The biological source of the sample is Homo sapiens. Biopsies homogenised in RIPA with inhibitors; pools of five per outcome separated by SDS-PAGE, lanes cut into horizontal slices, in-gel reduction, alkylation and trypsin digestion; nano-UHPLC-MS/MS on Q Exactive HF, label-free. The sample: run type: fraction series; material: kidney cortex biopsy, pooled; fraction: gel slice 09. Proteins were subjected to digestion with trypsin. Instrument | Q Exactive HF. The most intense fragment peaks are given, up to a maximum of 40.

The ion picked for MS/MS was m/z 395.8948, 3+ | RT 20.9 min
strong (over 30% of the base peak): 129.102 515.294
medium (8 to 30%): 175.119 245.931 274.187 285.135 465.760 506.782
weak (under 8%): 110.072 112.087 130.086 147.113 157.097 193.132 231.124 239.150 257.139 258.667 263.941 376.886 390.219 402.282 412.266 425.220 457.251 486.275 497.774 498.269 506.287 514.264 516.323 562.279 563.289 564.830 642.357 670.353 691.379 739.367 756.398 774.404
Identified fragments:
175.119	y1 +R
274.187	y2 +V
402.282	y3 +K
516.323	y4 +N
258.667	y4^2+
774.404	y6 +EE
465.760	y7^2+ +R
515.294	y8^2+ +V
564.830	y9^2+ +V
376.886	y9^3+
157.097	b2 +GV
412.266	b4 +VR
670.353	b6 +EE
506.287	b9^2+ +NKV
193.132	y3-17^2+
756.398	y6-18
457.251	y7-17^2+
506.782	y8-17^2+
497.774	b9-17^2+
129.102	a2
642.357	a6
390.219	precursor-17^3+
514.264	internal VREE
112.087	immonium R-17
ID: GVVREENKVR
Match confidence: secure
Matched intensity: 80%
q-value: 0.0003
Source protein: Mitotic interactor and substrate of PLK1 (MISP, Q8IVT2)
Location: 253-262
Neutral mass: 1184.663 Da
Stretches of unproven order: none